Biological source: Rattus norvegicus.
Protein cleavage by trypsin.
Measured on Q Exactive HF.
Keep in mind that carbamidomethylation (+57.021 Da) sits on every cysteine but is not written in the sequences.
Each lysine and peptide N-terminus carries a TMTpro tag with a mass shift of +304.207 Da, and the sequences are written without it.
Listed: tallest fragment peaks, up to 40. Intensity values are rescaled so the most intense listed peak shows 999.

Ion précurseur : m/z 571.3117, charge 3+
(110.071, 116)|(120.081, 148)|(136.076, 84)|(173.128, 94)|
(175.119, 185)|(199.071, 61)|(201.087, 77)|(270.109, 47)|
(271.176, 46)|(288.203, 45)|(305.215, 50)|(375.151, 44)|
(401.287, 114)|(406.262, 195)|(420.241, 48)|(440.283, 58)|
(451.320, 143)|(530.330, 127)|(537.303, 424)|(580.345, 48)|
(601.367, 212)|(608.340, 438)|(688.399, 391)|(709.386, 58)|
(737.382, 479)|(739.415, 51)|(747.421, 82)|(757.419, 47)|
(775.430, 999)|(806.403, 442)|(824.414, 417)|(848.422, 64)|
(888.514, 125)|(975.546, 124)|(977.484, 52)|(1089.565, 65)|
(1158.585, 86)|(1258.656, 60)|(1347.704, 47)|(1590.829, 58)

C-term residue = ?
Residue: arginine (R).

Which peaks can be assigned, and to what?
y1	175.119
y2	288.203
y3	401.287
y4	530.330
y5	601.367
y6	688.399
y7	775.430
y8	888.514
y9	975.546
b1	406.262
b2	537.303
b3	608.340
b4	737.382
b5	824.414
y2-NH3	271.176
y7-H2O	757.419
b5-H2O	806.403
a3	580.345
a4	709.386
internal-AE	201.087
internal-SSAE	375.151
intact tag	305.215

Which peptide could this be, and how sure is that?
1. TMAESLSSAELLR (confident, 99%)